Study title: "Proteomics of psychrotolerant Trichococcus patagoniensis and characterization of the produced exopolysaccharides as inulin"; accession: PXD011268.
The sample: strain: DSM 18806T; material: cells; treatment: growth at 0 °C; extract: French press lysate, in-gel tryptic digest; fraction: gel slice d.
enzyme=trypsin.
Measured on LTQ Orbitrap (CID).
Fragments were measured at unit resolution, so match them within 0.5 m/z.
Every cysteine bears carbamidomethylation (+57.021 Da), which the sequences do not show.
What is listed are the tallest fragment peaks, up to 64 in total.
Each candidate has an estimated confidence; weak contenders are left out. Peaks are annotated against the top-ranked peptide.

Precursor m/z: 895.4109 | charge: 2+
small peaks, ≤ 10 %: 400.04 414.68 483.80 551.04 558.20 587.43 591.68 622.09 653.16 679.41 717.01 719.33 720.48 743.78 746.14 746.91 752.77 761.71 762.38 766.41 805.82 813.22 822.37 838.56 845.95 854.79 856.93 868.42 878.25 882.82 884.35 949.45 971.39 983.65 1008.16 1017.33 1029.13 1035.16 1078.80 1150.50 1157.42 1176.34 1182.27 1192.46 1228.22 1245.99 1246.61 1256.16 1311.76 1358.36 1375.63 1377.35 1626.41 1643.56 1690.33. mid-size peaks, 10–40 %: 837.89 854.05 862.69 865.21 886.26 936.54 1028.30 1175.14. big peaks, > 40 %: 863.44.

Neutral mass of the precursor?
The m/z less the proton mass (1.00728), all multiplied by 2, is 1788.807 Da.

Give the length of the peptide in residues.
It has 16 residues.

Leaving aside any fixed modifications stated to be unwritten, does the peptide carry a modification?
Yes, oxidation on M13.

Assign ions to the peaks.
551.04 -> y4; 622.09 -> y5 +A; 884.35 -> y7 +FD; 971.39 -> y8 +S; 1028.30 -> y9 +G; 1175.14 -> y10 +F; 1246.61 -> y11 +A; 1375.63 -> y12 +E; 752.77 -> y13 2+ +E; 837.89 -> y15 2+ +GI; 762.38 -> b7; 1643.56 -> b15; 719.33 -> y6-H2O; 1157.42 -> y10-H2O; 1150.50 -> b11-H2O; 886.26 -> precursor-H2O 2+; 1029.13 -> y9 13C; 1176.34 -> y10 13C

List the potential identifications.
DGIEEAFGSFDAM[Oxidation]KEK
Estimated confidence: 0.99
Competing matches: -